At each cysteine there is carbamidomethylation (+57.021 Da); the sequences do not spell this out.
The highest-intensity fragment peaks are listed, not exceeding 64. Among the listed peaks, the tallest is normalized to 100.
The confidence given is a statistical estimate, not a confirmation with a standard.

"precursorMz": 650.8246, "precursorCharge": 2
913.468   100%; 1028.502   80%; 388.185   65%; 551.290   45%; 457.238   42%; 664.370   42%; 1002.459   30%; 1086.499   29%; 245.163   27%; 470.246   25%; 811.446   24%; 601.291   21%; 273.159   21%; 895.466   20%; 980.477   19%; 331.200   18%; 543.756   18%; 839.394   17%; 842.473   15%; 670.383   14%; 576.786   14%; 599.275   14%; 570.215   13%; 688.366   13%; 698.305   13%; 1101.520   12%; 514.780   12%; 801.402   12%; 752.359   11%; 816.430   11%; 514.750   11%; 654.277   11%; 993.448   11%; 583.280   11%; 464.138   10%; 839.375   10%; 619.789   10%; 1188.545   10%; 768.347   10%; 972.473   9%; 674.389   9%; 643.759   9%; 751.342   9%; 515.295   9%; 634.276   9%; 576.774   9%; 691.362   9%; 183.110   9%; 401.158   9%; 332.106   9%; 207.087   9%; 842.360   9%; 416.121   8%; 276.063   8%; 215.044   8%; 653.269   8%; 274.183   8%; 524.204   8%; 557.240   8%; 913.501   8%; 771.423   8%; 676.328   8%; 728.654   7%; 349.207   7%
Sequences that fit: no peptide assigned

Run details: The sample under study is from Homo sapiens. Recorded for this sample: material: esophagogastric junction tissue. Enzymatic digestion was performed using trypsin. Analysis was carried out on autoflex.